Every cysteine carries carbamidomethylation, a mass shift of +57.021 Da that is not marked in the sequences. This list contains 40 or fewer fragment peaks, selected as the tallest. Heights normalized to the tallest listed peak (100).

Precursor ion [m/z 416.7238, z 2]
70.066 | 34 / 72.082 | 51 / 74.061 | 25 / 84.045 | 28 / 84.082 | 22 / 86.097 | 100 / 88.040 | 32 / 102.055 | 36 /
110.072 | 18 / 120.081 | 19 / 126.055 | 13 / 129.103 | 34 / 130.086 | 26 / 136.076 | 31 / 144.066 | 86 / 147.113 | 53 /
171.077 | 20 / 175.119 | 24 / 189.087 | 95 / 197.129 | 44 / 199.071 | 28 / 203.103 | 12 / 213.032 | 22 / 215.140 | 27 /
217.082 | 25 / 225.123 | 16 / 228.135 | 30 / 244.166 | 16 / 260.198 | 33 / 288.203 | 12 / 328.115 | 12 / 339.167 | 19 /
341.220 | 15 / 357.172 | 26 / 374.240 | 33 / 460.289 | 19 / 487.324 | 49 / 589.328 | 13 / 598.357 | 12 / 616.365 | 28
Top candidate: DTEINIK
Conf.: firm
Mods: none | Precursor mass error: -0.9 ppm | Protein match: Trehalose 6-phosphate phosphatase (Tppl, Q9VM18) | Location: 54-60 | Protein's organism: Drosophila melanogaster | Residues the ladder does not order: D1-T2
Annotation: 147.113 y1, 260.198 y2, 374.240 y3, 487.324 y4, 244.166 y4++, 616.365 y5, 217.082 b2, 129.103 y1-H2O, 130.086 y1-NH3, 598.357 y5-H2O, 199.071 b2-H2O, 328.115 b3-H2O, 88.040 a1, 189.087 a2, 228.135 int IN, 341.220 int INI, 74.061 T immonium, 84.045 E-H2O immonium, 84.082 K-NH3 immonium, 86.097 L/I immonium, 102.055 E immonium

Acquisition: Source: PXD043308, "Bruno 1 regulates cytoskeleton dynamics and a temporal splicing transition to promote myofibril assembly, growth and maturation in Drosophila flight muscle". Source organism: Drosophila melanogaster. Experimental condition: material: flight muscle. Cleaved with trypsin. Mass spectrometer: Q Exactive HF. Fragmentation method: HCD.